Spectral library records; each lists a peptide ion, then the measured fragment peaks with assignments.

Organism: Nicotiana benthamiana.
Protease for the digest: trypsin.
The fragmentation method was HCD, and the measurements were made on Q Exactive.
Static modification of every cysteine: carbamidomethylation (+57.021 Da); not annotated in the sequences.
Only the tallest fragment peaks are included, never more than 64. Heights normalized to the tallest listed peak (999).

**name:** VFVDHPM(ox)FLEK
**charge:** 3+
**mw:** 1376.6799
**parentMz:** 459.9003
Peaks
peak(157.133, 145)
peak(159.091, 260)
peak(167.055, 478)
peak(169.133, 999)
peak(170.059, 141)
peak(173.129, 137)
peak(175.119, 446)
peak(183.112, 128)
peak(185.164, 129)
peak(197.128, 345)
peak(199.180, 148)
peak(200.138, 159)
peak(201.123, 129)
peak(215.139, 119)
peak(219.148, 974) "a2"
peak(225.042, 423)
peak(225.098, 162)
peak(227.175, 111)
peak(228.134, 174)
peak(233.165, 288)
peak(239.094, 522)
peak(240.134, 211)
peak(247.143, 214) "b2"
peak(249.159, 132)
peak(253.092, 274)
peak(257.160, 152)
peak(258.144, 435) "y2-H2O"
peak(260.198, 155)
peak(261.159, 158)
peak(275.172, 223)
peak(276.158, 122) "y2"
peak(295.104, 138)
peak(299.060, 443)
peak(300.156, 150)
peak(312.156, 197)
peak(352.162, 258) "VDH internal"
peak(383.193, 211)
peak(422.241, 241)
peak(442.243, 206)
peak(443.201, 287)
peak(456.255, 118)
peak(471.238, 143)
peak(499.232, 172) "FVDH internal"
peak(516.749, 158) "y8^2"
peak(528.294, 151)
peak(536.308, 126) "y4"
peak(556.286, 200)
peak(566.283, 256) "y9^2"
peak(567.279, 123)
peak(606.360, 116)
peak(607.814, 165) "y10-CH4SO^2"
peak(618.351, 230)
peak(639.816, 278) "y10^2"
peak(660.345, 439)
peak(691.354, 119)
peak(716.395, 592) "y6-CH4SO"
peak(719.347, 155)
peak(721.384, 729)
peak(743.316, 140)
peak(780.394, 661) "y6"
peak(820.457, 395)
peak(1003.466, 126)
peak(1032.479, 133) "y8"
peak(1132.540, 111)
$$$$
Confidence: firm

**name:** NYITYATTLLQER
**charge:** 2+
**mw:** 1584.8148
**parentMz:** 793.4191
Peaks
peak(169.133, 84)
peak(171.112, 48)
peak(173.092, 40) "AT internal"
peak(175.119, 167) "y1"
peak(183.148, 47)
peak(185.165, 78)
peak(187.143, 47) "IT-CO internal"
peak(197.128, 61) "IT-H2O internal"
peak(201.086, 71)
peak(201.123, 48)
peak(205.097, 41)
peak(213.160, 32)
peak(215.139, 119) "IT internal"
peak(226.118, 72)
peak(228.134, 36)
peak(230.113, 35)
peak(233.091, 86)
peak(233.164, 59)
peak(249.159, 34)
peak(250.118, 785) "a2"
peak(254.149, 33)
peak(261.159, 38)
peak(278.113, 555) "b2"
peak(304.161, 47) "y2"
peak(326.172, 33)
peak(329.182, 33)
peak(360.192, 50)
peak(373.185, 66) "b3-H2O"
peak(374.173, 40) "b3-NH3"
peak(391.196, 399) "b3"
peak(432.221, 90) "y3"
peak(474.235, 98) "b4-H2O"
peak(475.230, 44)
peak(492.244, 62) "b4"
peak(545.304, 139) "y4"
peak(559.320, 33)
peak(630.360, 48)
peak(637.299, 49) "b5-H2O"
peak(643.424, 45)
peak(658.385, 115) "y5"
peak(709.304, 41)
peak(726.489, 31)
peak(739.823, 69)
peak(743.442, 69)
peak(756.836, 35)
peak(757.826, 80)
peak(759.436, 151) "y6"
peak(822.390, 34)
peak(840.385, 36)
peak(860.484, 411) "y7"
peak(874.482, 46)
peak(931.519, 528) "y8"
peak(935.485, 52)
peak(936.477, 33)
peak(945.543, 89)
peak(972.465, 37)
peak(1034.547, 45)
peak(1043.512, 70)
peak(1092.616, 86)
peak(1094.581, 476) "y9"
peak(1151.605, 44)
peak(1177.630, 57)
peak(1195.628, 999) "y10"
peak(1308.713, 343) "y11"
$$$$
Confidence: good

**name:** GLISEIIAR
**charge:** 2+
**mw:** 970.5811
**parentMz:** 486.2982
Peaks
peak(155.081, 24)
peak(157.133, 59) "IA-CO internal"
peak(158.092, 38) "y1-NH3"
peak(159.091, 28)
peak(171.113, 136) "b2"
peak(173.128, 78) "IS-CO internal"
peak(175.119, 158) "y1"
peak(177.101, 20)
peak(183.113, 50) "IS-H2O internal"
peak(183.149, 26)
peak(185.128, 53) "IA internal"
peak(185.164, 27)
peak(187.144, 29)
peak(197.128, 26)
peak(199.180, 103) "LI-CO internal"
peak(200.138, 20)
peak(201.123, 83) "IS internal"
peak(207.113, 36)
peak(213.159, 20)
peak(215.138, 62) "EI-CO internal"
peak(217.083, 27) "SE internal"
peak(217.135, 21)
peak(226.154, 21)
peak(227.175, 28) "LI internal"
peak(229.131, 21) "y2-NH3"
peak(232.139, 22)
peak(233.164, 21)
peak(239.174, 25)
peak(240.134, 20)
peak(243.133, 38) "EI internal"
peak(244.166, 28)
peak(246.156, 50) "y2"
peak(260.197, 47)
peak(284.198, 36) "b3"
peak(285.577, 22)
peak(288.203, 27)
peak(311.173, 26)
peak(312.155, 31) "ISE-H2O internal"
peak(330.164, 53) "ISE internal"
peak(342.213, 23) "y3-NH3"
peak(359.238, 96) "y3"
peak(441.200, 25)
peak(443.249, 24) "LISE internal"
peak(471.233, 33)
peak(472.324, 203) "y4"
peak(583.360, 26) "y5-H2O"
peak(590.312, 41)
peak(601.367, 197) "y5"
peak(618.306, 94)
peak(645.393, 21)
peak(670.392, 36) "y6-H2O"
peak(671.381, 20)
peak(672.404, 28)
peak(688.398, 999) "y6"
peak(688.750, 44)
peak(703.389, 35)
peak(729.454, 32)
peak(731.405, 56)
peak(743.468, 37)
peak(785.483, 25)
peak(801.482, 312) "y7"
peak(803.499, 28)
peak(857.454, 25)
peak(860.442, 21)
$$$$
Confidence: firm

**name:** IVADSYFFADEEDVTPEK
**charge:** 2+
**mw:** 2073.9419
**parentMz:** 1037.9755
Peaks
peak(171.113, 60) "VA internal"
peak(185.165, 844) "a2"
peak(204.085, 110)
peak(213.141, 70)
peak(213.160, 730) "b2"
peak(227.102, 76) "PE internal"
peak(256.091, 79) "ADS-H2O internal"
peak(258.144, 83) "y2-H2O"
peak(261.127, 72)
peak(274.103, 155) "ADS internal"
peak(284.196, 66) "b3"
peak(286.138, 86) "VAD internal"
peak(298.326, 55)
peak(344.161, 74)
peak(346.175, 63)
peak(348.119, 98) "DSY-H2O internal"
peak(366.130, 105) "DSY internal"
peak(373.165, 97)
peak(373.208, 999) "y3"
peak(383.190, 68)
peak(391.161, 111)
peak(399.223, 156) "b4"
peak(419.155, 91)
peak(437.163, 73) "ADSY internal"
peak(474.255, 452) "y4"
peak(486.255, 70) "b5"
peak(518.225, 86)
peak(536.237, 70)
peak(543.259, 64)
peak(550.254, 88)
peak(573.323, 176) "y5"
peak(584.243, 67)
peak(621.321, 67)
peak(688.351, 163) "y6"
peak(733.363, 78)
peak(737.283, 68)
peak(760.314, 65)
peak(761.320, 65)
peak(817.394, 106) "y7"
peak(839.400, 85)
peak(874.410, 69)
peak(907.369, 81)
peak(925.453, 65) "b8-H2O"
peak(946.447, 183)
peak(947.437, 79)
peak(1054.442, 69)
peak(1061.461, 400) "y9"
peak(1132.502, 694) "y10"
peak(1277.095, 132)
peak(1279.569, 817) "y11"
peak(1361.671, 86)
peak(1426.637, 725) "y12"
peak(1589.685, 205) "y13"
peak(1590.712, 212)
peak(1613.782, 159)
peak(1676.753, 209)
peak(1677.768, 339)
peak(1678.751, 200)
peak(1748.843, 96)
peak(1791.729, 160)
peak(1792.757, 127)
peak(1846.874, 81)
peak(1862.776, 256)
peak(1863.800, 337)
$$$$
Confidence: firm